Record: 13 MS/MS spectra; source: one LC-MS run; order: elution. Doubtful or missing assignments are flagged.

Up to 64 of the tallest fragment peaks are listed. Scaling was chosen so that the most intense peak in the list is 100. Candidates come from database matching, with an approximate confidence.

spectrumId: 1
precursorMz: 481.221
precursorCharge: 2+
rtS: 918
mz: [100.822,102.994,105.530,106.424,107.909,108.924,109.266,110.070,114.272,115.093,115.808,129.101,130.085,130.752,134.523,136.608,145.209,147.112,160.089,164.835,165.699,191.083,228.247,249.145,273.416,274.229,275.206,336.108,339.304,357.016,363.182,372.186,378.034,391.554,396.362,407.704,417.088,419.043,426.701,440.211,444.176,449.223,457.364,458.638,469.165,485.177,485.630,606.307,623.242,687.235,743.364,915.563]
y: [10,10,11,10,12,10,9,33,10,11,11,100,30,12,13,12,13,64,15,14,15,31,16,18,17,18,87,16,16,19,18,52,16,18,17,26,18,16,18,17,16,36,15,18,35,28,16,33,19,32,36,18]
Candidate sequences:
- M(ox)AHESDKK | 95%
PTMs: oxidation on M1 | Monoisotopic mass: 960.4335 Da | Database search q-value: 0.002 | Protein match: Thioredoxin family protein (Fjoh_0571, A5FMG8) | Location: 98-105
Peak assignments: 110.07 [Imm-H], 129.10 [y1-H2O], 130.09 [y1-NH3], 147.11 [y1], 191.08 [a2], 275.21 [y2], 363.18 [y6-H2O^2], 372.19 [y6^2], 407.70 [y7^2], 449.22 [prec-CH4SO^2], 469.17 [int HESD], 485.18 [b4], 606.31 [y5], 623.24 [b6-CH4SO], 687.24 [b6], 743.36 [y6]

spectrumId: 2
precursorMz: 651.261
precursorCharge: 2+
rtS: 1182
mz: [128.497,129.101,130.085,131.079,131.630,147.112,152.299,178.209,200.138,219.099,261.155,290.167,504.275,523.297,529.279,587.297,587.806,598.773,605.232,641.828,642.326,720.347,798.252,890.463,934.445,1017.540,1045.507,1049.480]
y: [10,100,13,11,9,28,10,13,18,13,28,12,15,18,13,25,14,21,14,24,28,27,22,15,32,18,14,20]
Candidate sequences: none found

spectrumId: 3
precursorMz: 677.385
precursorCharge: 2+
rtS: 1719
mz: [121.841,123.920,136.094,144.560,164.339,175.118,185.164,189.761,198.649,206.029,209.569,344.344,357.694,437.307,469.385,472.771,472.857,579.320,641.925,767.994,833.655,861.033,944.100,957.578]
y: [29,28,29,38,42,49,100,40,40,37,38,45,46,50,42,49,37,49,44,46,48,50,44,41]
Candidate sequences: not identified

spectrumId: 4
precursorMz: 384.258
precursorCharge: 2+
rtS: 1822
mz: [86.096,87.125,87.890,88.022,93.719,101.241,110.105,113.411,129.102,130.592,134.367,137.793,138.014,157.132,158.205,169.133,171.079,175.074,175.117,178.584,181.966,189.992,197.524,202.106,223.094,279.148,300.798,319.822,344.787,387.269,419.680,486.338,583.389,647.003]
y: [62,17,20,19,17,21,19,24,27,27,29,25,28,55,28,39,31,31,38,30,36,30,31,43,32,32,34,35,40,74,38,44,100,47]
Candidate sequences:
- AIPVLVR | 75%
Peak assignments: 86.10 [Imm-L/I], 157.13 [a2], 175.12 [y1], 387.27 [y3], 486.34 [y4], 583.39 [y5]

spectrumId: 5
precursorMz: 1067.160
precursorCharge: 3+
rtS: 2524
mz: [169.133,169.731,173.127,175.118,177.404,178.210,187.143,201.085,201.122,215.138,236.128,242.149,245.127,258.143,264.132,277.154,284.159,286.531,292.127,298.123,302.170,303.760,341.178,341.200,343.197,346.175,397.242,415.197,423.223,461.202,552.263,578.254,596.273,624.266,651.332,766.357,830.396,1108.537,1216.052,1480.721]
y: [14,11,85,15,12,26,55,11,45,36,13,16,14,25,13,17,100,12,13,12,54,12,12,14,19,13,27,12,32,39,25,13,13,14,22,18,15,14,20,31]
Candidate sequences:
- SITIQYPFTDYM(ox)ENPDKLNFDVEFEK | 90%
PTMs: oxidation on M12 | Monoisotopic mass: 3198.4743 Da | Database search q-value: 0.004 | Protein match: Hypothetical lipoprotein (Fjoh_1921, A5FIL5) | Location: 225-250
Peak assignments: 173.13 [a2], 187.14 [int IT-CO], 201.12 [b2], 215.14 [int IT], 242.15 [int IQ], 245.13 [int PF], 258.14 [y2-H2O], 264.13 [int QY-CO], 284.16 [b3-H2O], 292.13 [int QY], 302.17 [b3], 341.18 [int PDK], 343.20 [int TIQ], 346.18 [int PFT], 397.24 [b4-H2O], 423.22 [y3], 461.20 [int PFTD], 552.26 [y4], 624.27 [int PFTDY], 651.33 [y5], 766.36 [y6], 1480.72 [y12]

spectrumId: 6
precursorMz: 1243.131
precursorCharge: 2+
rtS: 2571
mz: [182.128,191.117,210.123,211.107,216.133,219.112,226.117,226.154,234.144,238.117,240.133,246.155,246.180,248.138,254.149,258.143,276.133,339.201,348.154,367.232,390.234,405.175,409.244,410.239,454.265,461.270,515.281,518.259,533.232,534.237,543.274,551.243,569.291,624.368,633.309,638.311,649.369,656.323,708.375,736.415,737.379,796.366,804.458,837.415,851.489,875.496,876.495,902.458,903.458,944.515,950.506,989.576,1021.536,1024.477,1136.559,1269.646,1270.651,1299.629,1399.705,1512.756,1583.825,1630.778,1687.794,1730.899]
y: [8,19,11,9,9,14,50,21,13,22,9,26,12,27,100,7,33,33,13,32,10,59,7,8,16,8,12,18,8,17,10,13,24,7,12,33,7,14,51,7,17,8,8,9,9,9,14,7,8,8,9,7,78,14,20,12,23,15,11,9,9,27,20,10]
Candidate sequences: no reliable match

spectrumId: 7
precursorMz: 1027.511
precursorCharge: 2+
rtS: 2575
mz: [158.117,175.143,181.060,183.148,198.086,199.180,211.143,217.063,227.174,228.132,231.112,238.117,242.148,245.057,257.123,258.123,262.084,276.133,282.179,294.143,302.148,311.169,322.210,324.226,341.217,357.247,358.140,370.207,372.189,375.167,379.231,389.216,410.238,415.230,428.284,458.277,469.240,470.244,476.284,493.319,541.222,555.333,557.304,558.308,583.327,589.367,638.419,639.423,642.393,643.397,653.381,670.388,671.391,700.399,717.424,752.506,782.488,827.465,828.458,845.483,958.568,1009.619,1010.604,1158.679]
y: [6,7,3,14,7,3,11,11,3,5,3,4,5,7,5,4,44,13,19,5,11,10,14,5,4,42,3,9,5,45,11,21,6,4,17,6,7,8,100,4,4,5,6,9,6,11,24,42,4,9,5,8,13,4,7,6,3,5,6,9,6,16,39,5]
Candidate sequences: no reliable match

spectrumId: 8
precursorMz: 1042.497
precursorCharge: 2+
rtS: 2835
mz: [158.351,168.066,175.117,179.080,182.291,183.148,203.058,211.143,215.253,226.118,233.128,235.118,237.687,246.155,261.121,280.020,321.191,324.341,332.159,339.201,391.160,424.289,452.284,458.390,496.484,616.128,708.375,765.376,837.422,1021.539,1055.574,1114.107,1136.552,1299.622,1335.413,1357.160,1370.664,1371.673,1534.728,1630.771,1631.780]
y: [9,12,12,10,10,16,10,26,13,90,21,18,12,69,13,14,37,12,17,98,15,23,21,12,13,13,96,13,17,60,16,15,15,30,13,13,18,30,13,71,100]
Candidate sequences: unknown

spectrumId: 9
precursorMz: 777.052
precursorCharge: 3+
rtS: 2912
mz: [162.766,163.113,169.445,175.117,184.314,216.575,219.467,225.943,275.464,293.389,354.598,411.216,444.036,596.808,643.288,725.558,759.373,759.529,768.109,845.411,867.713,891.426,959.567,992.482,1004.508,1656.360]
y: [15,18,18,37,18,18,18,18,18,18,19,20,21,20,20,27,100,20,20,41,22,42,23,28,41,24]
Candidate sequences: not identified

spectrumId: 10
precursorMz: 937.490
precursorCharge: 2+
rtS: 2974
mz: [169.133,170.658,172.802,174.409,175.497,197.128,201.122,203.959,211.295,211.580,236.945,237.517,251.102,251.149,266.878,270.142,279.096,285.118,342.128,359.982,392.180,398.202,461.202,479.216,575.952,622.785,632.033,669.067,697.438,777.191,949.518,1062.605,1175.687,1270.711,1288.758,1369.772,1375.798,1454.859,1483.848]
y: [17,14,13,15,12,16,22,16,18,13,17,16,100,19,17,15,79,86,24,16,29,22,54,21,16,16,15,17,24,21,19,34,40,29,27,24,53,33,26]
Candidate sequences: not identified

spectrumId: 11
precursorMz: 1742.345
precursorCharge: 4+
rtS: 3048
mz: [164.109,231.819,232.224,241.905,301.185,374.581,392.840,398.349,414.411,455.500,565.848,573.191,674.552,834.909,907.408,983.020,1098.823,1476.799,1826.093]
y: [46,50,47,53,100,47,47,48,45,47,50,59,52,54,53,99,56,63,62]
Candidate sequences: no confident match

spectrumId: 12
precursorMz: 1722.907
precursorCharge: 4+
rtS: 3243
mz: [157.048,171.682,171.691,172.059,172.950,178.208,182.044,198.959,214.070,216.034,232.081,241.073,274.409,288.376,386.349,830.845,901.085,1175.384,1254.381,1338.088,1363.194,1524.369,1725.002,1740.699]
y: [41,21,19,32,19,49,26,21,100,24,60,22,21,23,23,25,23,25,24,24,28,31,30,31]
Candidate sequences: not identified

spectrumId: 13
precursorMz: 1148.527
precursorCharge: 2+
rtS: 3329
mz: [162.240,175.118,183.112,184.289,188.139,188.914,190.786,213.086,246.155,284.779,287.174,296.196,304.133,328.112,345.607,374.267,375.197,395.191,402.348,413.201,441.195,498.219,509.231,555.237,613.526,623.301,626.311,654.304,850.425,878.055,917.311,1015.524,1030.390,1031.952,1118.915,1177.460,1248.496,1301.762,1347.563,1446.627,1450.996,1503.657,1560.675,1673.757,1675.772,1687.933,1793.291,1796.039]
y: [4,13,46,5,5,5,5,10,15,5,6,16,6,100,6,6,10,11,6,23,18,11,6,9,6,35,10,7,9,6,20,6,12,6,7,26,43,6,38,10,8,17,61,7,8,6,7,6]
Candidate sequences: unidentified

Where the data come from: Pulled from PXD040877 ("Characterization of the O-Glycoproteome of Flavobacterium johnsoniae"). Species sampled: Flavobacterium johnsoniae UW101. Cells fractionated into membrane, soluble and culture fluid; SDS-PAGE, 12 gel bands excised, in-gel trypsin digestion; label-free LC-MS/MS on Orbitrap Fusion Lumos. The proteins had been digested by trypsin. The spectra were recorded on Orbitrap Fusion Lumos.